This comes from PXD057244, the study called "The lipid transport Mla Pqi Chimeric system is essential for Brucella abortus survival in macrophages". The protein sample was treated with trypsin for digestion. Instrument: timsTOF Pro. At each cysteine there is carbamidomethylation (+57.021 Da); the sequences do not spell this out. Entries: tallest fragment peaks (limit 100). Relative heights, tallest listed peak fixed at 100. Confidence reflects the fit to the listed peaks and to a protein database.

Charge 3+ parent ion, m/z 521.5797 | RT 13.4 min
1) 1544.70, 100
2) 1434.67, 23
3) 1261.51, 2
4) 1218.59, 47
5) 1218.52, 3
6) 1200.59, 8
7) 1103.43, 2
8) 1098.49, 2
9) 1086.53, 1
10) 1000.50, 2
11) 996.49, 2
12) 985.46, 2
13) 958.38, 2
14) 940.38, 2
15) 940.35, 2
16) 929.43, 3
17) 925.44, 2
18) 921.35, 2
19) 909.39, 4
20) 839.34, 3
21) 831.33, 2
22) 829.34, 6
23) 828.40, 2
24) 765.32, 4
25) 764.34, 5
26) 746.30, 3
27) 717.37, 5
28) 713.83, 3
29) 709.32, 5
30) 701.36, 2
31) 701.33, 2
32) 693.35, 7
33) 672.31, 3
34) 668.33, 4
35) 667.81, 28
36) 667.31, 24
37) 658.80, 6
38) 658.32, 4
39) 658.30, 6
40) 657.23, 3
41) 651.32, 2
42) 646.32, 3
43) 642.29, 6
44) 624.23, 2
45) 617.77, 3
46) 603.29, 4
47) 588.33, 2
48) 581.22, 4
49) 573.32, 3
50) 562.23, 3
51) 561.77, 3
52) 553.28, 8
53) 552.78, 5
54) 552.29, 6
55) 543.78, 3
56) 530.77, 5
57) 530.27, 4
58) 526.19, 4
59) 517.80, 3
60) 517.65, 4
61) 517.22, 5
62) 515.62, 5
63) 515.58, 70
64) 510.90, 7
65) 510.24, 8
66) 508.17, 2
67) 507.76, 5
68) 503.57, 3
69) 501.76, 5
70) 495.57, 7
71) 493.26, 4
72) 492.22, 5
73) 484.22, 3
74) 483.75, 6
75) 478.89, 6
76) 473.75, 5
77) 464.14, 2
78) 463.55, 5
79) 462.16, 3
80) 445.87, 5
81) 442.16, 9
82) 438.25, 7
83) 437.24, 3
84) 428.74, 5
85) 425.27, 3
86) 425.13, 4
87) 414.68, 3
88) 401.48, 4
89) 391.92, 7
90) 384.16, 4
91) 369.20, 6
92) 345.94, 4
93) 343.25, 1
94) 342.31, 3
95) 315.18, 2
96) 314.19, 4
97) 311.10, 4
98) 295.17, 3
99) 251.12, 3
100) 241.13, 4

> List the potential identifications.
QTDDTEREYLHR (very high, 99%)

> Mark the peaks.
414.68,b7-H2O 2+
425.27,y3
437.24,y6 2+
442.16,b4-H2O
478.89,y11 3+
501.76,y7 2+
515.58,p-H2O 3+
588.33,y4
617.77,b10-NH3 2+
658.80,y10-NH3 2+
667.31,y10 2+
667.81,y10 2+ isotope
709.32,y11-NH3 2+
717.37,y5
829.34,b7-NH3
958.38,b8-NH3
1086.53,y8-NH3
1200.59,y9-H2O
1218.59,y9
1434.67,y11